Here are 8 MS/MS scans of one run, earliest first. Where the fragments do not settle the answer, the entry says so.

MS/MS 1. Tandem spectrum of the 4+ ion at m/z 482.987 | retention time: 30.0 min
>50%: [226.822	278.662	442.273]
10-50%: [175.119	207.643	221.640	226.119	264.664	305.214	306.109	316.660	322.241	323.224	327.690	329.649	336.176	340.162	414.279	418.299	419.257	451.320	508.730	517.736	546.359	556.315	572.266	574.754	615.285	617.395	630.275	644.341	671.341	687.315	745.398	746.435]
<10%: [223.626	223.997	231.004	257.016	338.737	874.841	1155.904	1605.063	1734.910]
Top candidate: (tmtpro)-HNPQNPSW(diox)ADRDR
P(correct): 0.85
Also possible: n/a
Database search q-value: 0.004
Peaks accounted for: 175.119 = y1 | 223.626 = y3^2+ | 316.660 = y5^2+ | 517.736 = y8^2+ | 574.754 = y9^2+ | 687.315 = y11^2+ | 442.273 = b1 | 221.640 = b1^2+ | 556.315 = b2 | 278.662 = b2^2+ | 615.285 = y5-NH3 | 508.730 = y8-H2O^2+ | 630.275 = y10-NH3^2+ | 414.279 = a1 | 226.119 = int(PQ) | 306.109 = int(SW(diox)) | 340.162 = int(NPQ) | 305.214 = tag ion

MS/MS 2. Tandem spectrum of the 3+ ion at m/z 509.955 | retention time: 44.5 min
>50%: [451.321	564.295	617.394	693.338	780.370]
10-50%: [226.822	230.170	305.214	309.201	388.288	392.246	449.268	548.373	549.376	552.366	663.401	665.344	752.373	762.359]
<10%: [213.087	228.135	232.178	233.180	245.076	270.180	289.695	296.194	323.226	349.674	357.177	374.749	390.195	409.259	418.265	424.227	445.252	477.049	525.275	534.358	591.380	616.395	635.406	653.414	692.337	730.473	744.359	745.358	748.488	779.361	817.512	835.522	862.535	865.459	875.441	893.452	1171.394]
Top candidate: (tmtpro)-SGDESLT(-h2o)TK(tmtpro)
P(correct): 0.85
Also possible: n/a
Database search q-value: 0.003
Organism: Bdellovibrio bacteriovorus
Peaks accounted for: 451.321 = y1 | 552.366 = y2 | 635.406 = y3 | 748.488 = y4 | 374.749 = y4^2+ | 835.522 = y5 | 418.265 = y5^2+ | 392.246 = b1 | 449.268 = b2 | 564.295 = b3 | 693.338 = b4 | 780.370 = b5 | 893.452 = b6 | 534.358 = y2-H2O | 617.394 = y3-H2O | 309.201 = y3-H2O^2+ | 730.473 = y4-H2O | 817.512 = y5-H2O | 409.259 = y5-H2O^2+ | 762.359 = b5-H2O | 875.441 = b6-H2O | 665.344 = a4 | 752.373 = a5 | 865.459 = a6 | 245.076 = int(DE) | 305.214 = tag ion

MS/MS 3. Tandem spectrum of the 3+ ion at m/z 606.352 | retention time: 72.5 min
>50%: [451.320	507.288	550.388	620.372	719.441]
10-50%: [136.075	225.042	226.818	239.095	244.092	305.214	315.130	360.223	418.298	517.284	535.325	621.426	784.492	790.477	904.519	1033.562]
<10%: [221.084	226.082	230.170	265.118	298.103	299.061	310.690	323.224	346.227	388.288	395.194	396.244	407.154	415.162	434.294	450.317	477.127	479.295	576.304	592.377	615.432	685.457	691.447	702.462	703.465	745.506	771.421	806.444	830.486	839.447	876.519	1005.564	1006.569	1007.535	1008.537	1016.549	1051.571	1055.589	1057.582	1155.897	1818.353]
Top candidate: (tmtpro)-W(ox)LVANEYAVK(tmtpro)
P(correct): 0.90
Also possible: n/a
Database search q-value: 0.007
Organism: Bdellovibrio bacteriovorus
Peaks accounted for: 451.320 = y1 | 550.388 = y2 | 621.426 = y3 | 784.492 = y4 | 507.288 = b1 | 620.372 = b2 | 719.441 = b3 | 790.477 = b4 | 904.519 = b5 | 1033.562 = b6 | 434.294 = y1-NH3 | 479.295 = a1 | 592.377 = a2 | 691.447 = a3 | 1005.564 = a6 | 226.082 = int(NE-H2O) | 244.092 = int(NE) | 315.130 = int(ANE) | 407.154 = int(NEY) | 136.075 = imm(Y) | 305.214 = tag ion | 1006.569 = a6 M+1

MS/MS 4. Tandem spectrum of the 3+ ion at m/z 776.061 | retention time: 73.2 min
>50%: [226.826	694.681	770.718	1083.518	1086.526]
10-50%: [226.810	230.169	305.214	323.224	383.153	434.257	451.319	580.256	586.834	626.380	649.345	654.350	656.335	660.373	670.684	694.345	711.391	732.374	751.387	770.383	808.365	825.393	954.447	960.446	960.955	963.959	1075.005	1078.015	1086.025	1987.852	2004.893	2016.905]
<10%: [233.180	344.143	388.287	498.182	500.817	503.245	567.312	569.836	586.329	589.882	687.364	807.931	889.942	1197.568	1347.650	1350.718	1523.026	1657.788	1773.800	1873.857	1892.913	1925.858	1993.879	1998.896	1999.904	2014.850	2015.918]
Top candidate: (tmtpro)-EGGSGFDK(tmtpro)DITLDDLN + a sodium ion in place of a proton (+21.982 Da) (site open)
P(correct): 0.40
Also possible: n/a
Peaks accounted for: 383.153 = y3 | 498.182 = y4 | 825.393 = y7 | 889.942 = y13^2+ | 1892.913 = y15 | 434.257 = b1 | 954.447 = b7 | 751.387 = b9^2+ | 807.931 = b10^2+ | 808.365 = y7-NH3 | 770.383 = prec-NH3^3+ | 305.214 = tag ion

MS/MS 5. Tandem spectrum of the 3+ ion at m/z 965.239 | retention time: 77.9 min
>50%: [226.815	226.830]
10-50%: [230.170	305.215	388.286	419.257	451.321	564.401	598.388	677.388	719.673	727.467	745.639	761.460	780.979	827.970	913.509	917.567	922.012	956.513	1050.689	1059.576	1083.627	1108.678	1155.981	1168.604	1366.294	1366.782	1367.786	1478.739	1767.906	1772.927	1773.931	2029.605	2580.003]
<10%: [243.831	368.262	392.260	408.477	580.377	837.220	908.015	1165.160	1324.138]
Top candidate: (tmtpro)-TRDPAVDK(tmtpro)YSTPLLYLK(tmtpro) as its M+1 isotope
P(correct): 0.90
Also possible: n/a
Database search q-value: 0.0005
Peaks accounted for: 451.321 = y1 | 564.401 = y2 | 727.467 = y3 | 1050.689 = y6 | 917.567 = y10^2+ | 1108.678 = y14^2+ | 677.388 = b3 | 1059.576 = b7 | 827.970 = b9^2+ | 922.012 = b11^2+ | 1083.627 = b14^2+ | 1165.160 = b15^2+ | 913.509 = b11-NH3^2+ | 305.215 = tag ion

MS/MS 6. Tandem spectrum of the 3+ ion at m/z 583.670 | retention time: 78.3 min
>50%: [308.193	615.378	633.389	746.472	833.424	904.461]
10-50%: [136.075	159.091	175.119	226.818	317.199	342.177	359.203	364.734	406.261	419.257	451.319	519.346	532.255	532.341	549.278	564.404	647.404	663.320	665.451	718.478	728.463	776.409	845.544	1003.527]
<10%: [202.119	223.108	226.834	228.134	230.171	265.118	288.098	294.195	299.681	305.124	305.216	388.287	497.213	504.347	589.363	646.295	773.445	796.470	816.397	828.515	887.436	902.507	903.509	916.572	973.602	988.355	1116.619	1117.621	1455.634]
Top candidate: (tmtpro)-NLTLVAGINW(kyn)PSR
P(correct): 0.90
Also possible: n/a
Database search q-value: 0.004
Peaks accounted for: 175.119 = y1 | 359.203 = y3 | 549.278 = y4 | 663.320 = y5 | 776.409 = y6 | 833.424 = y7 | 904.461 = y8 | 1003.527 = y9 | 1116.619 = y10 | 419.257 = b1 | 532.341 = b2 | 633.389 = b3 | 746.472 = b4 | 845.544 = b5 | 916.572 = b6 | 973.602 = b7 | 342.177 = y3-NH3 | 532.255 = y4-NH3 | 646.295 = y5-NH3 | 816.397 = y7-NH3 | 887.436 = y8-NH3 | 615.378 = b3-H2O | 728.463 = b4-H2O | 828.515 = b5-NH3 | 504.347 = a2 | 718.478 = a4 | 228.134 = int(IN) | 305.124 = int(NW(kyn)) | 159.091 = imm(W) | 305.216 = tag ion | 1117.621 = y10 M+1

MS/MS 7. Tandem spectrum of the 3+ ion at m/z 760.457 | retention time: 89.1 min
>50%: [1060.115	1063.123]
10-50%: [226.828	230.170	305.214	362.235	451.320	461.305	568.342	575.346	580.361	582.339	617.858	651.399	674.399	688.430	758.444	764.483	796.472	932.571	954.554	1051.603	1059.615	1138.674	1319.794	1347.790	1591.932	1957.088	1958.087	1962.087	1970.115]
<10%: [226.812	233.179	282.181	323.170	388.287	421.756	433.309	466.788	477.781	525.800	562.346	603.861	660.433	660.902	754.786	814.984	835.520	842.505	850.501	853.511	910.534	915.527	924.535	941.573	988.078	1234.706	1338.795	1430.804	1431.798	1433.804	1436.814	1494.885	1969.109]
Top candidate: none found

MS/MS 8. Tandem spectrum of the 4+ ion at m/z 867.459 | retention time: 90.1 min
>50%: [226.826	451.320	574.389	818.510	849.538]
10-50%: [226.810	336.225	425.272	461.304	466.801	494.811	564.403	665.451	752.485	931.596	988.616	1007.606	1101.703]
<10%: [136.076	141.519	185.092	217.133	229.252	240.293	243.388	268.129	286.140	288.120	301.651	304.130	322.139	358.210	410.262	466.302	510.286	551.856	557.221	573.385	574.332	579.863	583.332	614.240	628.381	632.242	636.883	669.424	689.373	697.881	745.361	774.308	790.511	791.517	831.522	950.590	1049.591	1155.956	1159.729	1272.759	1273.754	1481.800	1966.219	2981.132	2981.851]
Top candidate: (tmtpro)-GVLPFLGLGGGYTGYETN(deam)GATEGTPSTIK(tmtpro)
P(correct): 0.90
Also possible: n/a
Organism: Bdellovibrio bacteriovorus
Peaks accounted for: 451.320 = y1 | 564.403 = y2 | 665.451 = y3 | 752.485 = y4 | 849.538 = y5 | 425.272 = y5^2+ | 950.590 = y6 | 1007.606 = y7 | 461.304 = b2 | 574.389 = b3 | 818.510 = b5 | 931.596 = b6 | 988.616 = b7 | 1101.703 = b8 | 1272.759 = b11 | 831.522 = y5-H2O | 790.511 = a5 | 185.092 = int(PS) | 268.129 = int(TPS-H2O) | 286.140 = int(TPS) | 288.120 = int(TEG) | 304.130 = int(GYT-H2O) | 322.139 = int(GYT) | 358.210 = int(LPF) | 136.076 = imm(Y) | 1273.754 = b11 M+1

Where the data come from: The proteins were cleaved with trypsin. Data were collected on Orbitrap Fusion Lumos.